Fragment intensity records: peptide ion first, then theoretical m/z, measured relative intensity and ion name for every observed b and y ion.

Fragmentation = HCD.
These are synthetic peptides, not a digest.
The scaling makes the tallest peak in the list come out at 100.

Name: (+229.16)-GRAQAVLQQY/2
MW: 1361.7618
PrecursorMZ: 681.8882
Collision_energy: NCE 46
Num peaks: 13
182.081 62 y1
287.192 8 b1
357.216 62 b5(2+)
406.751 54 b6(2+)
443.293 27 b2
463.293 25 b7(2+)
514.330 54 b3
527.322 17 b8(2+)
642.388 58 b4
713.426 100 b5
812.494 79 b6
925.578 29 b7
1053.637 6 b8

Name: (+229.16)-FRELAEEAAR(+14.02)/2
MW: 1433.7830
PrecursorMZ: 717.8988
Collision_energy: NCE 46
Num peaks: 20
189.135 100 y1
260.172 5 y2
331.209 24 y3
377.239 14 b1
423.755 4 b5(2+)
460.251 15 y4
488.277 11 b6(2+)
529.783 2 y9(2+)
533.340 9 b2
552.798 16 b7(2+)
588.317 4 b8(2+)
589.294 3 y5
660.331 7 y6
662.382 5 b3
773.415 10 y7
846.503 3 b5
902.458 7 y8
975.546 13 b6
1104.589 12 b7
1175.626 3 b8

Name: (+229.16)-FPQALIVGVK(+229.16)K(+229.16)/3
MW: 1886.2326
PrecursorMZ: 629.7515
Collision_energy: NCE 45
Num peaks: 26
367.270 4 y2(2+)
376.276 48 y1
377.239 100 b1
416.805 4 y3(2+)
445.315 17 y4(2+)
474.291 6 b2
494.850 18 y5(2+)
551.392 11 y6(2+)
602.350 40 b3
607.934 7 y7(2+)
643.452 8 y8(2+)
673.387 65 b4
707.482 4 y9(2+)
733.534 39 y2
756.008 10 y10(2+)
786.471 44 b5
889.624 57 y4
899.555 19 b6
988.692 47 y5
998.624 8 b7
1055.645 5 b8
1101.776 18 y6
1154.714 3 b9
1214.860 8 y7
1285.897 8 y8
1413.956 1 y9

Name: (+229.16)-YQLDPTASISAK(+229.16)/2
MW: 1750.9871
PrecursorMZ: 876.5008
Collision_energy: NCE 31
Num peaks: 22
376.276 11 y1
393.234 12 b1
447.313 7 y2
521.292 15 b2
534.345 15 y3
634.376 11 b3
647.429 4 y4
734.461 8 y5
749.403 100 b4
805.498 4 y6
846.456 2 b5
906.546 2 y7
947.504 2 b6
1003.599 83 y8
1018.541 4 b7
1105.573 5 b8
1118.625 13 y9
1218.657 4 b9
1231.710 6 y10
1305.689 3 b10
1359.768 6 y11
1376.726 2 b11

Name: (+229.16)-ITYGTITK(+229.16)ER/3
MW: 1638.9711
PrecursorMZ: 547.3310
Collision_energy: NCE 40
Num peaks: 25
175.119 100 y1
304.162 8 y2
331.213 4 y3(2+)
343.254 57 b1
381.737 9 y4(2+)
438.279 7 y5(2+)
444.302 52 b2
488.803 5 y6(2+)
517.314 14 y7(2+)
598.845 22 y8(2+)
607.365 27 b3
649.369 82 y9(2+)
661.419 7 y3
664.387 61 b4
668.916 12 b8(2+)
733.437 37 b9(2+)
762.467 21 y4
765.434 59 b5
875.551 12 y5
878.518 14 b6
976.599 9 y6
979.566 8 b7
1033.620 34 y7
1196.684 20 y8
1297.731 26 y9

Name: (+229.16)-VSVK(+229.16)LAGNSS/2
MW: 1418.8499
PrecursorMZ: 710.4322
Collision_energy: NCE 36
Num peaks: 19
193.082 4 y2
307.125 1 y3
329.239 59 b1
416.271 38 b2
435.183 2 y5
493.344 72 b5(2+)
515.339 32 b3
528.863 86 b6(2+)
548.267 3 y6
557.373 41 b7(2+)
614.395 100 b8(2+)
657.911 48 b9(2+)
872.597 14 b4
905.525 31 y7
985.681 6 b5
1004.594 13 y8
1056.718 5 b6
1091.626 56 y9
1113.740 2 b7

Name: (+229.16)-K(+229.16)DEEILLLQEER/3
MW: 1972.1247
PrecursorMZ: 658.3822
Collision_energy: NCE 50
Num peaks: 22
175.119 58 y1
294.218 4 b1(2+)
304.162 35 y2
351.731 56 b2(2+)
416.252 36 b3(2+)
433.204 4 y3
480.774 100 b4(2+)
537.316 31 b5(2+)
561.263 6 y4
587.428 5 b1
593.858 13 b6(2+)
674.347 14 y5
702.455 12 b2
787.431 9 y6
831.498 7 b3
900.515 6 y7
960.540 21 b4
1013.599 4 y8
1073.624 5 b5
1142.642 3 y9
1186.708 2 b6
1271.684 4 y10

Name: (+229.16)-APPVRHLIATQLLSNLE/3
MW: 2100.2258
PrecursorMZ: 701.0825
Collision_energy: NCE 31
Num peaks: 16
148.060 6 y1
261.145 22 y2
301.207 11 b1
375.187 2 y3
375.745 3 b5(2+)
462.219 2 y4
500.816 6 b7(2+)
557.358 14 b8(2+)
592.877 10 b9(2+)
643.401 14 b10(2+)
707.430 97 b11(2+)
750.482 7 b5
763.972 100 b12(2+)
820.514 44 b13(2+)
864.030 20 b14(2+)
921.052 36 b15(2+)

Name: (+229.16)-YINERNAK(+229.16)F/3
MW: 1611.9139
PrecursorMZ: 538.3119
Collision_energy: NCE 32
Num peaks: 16
166.086 9 y1
393.234 48 b1
432.766 85 y5(2+)
453.256 57 b5(2+)
497.288 7 y6(2+)
506.318 55 b2
510.277 32 b6(2+)
523.344 68 y2
545.796 30 b7(2+)
554.309 14 y7(2+)
594.381 51 y3
610.851 37 y8(2+)
620.361 71 b3
708.424 100 y4
749.403 82 b4
1090.584 8 b7

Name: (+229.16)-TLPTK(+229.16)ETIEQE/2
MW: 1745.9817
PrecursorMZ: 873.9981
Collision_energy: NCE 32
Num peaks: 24
148.060 1 y1
276.119 4 y2
331.218 39 b1
405.162 1 y3
444.302 51 b2
500.334 8 b5(2+)
541.355 1 b3
564.855 26 b6(2+)
615.379 52 b7(2+)
642.402 4 b4
652.351 2 y9(2+)
671.921 50 b8(2+)
708.893 1 y10(2+)
736.442 100 b9(2+)
800.472 70 b10(2+)
999.660 3 b5
1105.594 8 y7
1128.703 7 b6
1206.641 6 y8
1229.751 6 b7
1303.694 74 y9
1342.835 7 b8
1416.778 17 y10
1471.877 8 b9

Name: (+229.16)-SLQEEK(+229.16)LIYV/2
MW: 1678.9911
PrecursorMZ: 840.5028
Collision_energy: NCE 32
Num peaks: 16
281.150 3 y2
317.202 6 b1
430.286 7 b2
558.345 5 b3
587.348 18 b6(2+)
643.890 59 b7(2+)
687.387 7 b4
700.432 100 b8(2+)
781.963 46 b9(2+)
816.430 6 b5
864.576 5 y5
993.618 3 y6
1122.661 3 y7
1250.719 3 y8
1286.772 1 b7
1363.803 2 y9

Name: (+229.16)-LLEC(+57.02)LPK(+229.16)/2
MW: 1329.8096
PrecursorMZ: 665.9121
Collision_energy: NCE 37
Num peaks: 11
343.254 52 b1
376.276 12 y1
456.338 22 b2
473.328 100 y2
585.381 22 b3
586.413 12 y3
745.412 25 b4
746.443 19 y4
858.496 15 b5
875.486 8 y5
988.570 10 y6

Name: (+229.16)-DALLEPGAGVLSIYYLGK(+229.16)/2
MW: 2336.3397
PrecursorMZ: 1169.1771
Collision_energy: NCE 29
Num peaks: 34
345.197 8 b1
376.276 6 y1
416.234 10 b2
433.297 14 y2
529.318 24 b3
546.381 9 y3
642.402 31 b4
709.445 10 y4
771.445 100 b5
783.958 7 y13(2+)
868.498 2 b6
872.508 14 y5
925.519 3 b7
985.592 4 y6
996.556 7 b8
1053.578 4 b9
1072.624 11 y7
1152.646 7 b10
1185.708 9 y8
1265.730 6 b11
1284.776 2 y9
1341.798 11 y10
1352.762 3 b12
1465.846 3 b13
1469.857 4 y12
1566.909 83 y13
1628.910 4 b14
1695.952 16 y14
1791.973 3 b15
1809.036 9 y15
1905.057 3 b16
1922.120 2 y16
1962.078 1 b17
1993.157 2 y17

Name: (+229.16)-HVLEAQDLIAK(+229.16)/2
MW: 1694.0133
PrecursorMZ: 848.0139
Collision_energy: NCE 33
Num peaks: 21
367.229 100 b1
376.276 69 y1
447.313 66 y2
466.298 80 b2
511.777 14 b7(2+)
560.397 31 y3
579.382 34 b3
673.481 51 y4
708.424 54 b4
779.461 23 b5
788.508 20 y5
907.520 20 b6
916.567 23 y6
987.604 31 y7
1022.547 46 b7
1116.646 34 y8
1135.631 26 b8
1229.730 57 y9
1248.715 23 b9
1319.752 11 b10
1328.799 29 y10